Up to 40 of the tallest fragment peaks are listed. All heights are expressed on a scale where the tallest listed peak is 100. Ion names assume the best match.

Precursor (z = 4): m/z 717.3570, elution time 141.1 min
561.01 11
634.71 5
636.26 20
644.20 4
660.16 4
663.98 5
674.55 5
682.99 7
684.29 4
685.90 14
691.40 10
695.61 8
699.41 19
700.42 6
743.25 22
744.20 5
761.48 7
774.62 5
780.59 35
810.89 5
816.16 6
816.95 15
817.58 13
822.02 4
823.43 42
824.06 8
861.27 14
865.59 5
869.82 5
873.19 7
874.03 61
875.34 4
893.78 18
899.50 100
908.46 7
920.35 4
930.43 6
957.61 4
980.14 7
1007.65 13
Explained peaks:
m/z 636.26: y10++
m/z 685.90: y11++
m/z 816.95: y13++
m/z 874.03: y14++
m/z 930.43: y15++
m/z 980.14: y16++
m/z 780.59: y20+++
m/z 823.43: y21+++
m/z 861.27: y22+++
m/z 899.50: y23+++
m/z 684.29: b7+
m/z 908.46: b9+
m/z 1007.65: b10+
m/z 561.01: b11++
m/z 691.40: b13++
m/z 699.41: y5-H2O+ or y17+++
m/z 743.25: y12++ or a8+
Top hit: GIDIEGVSHVINFDVPNDIDFFTHR(+10) - confident
PTMs: a heavy SILAC label on R25
Molecular formula: C123[13C]6H190N30[15N]4O40
Intensity explained: 73%
Backbone bonds with an ion: 12 of 24
Taxon: Staphylococcus aureus
Precursor neutral mass: 2865.399 Da
Stretches of unproven order: G1-I2, G6-V7, S8-H9, P16-R25

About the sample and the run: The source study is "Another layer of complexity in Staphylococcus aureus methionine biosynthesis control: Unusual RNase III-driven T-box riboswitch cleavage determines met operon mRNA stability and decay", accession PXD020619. The analysed material came from Staphylococcus aureus subsp. aureus str. Newman. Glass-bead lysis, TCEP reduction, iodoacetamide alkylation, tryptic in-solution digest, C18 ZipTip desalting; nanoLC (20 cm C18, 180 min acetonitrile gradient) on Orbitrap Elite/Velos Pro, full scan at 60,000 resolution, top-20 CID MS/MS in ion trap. Proteolytic enzyme: trypsin. The experiment used CID for fragmentation. The fragment scans are low resolution (about ±0.5 m/z).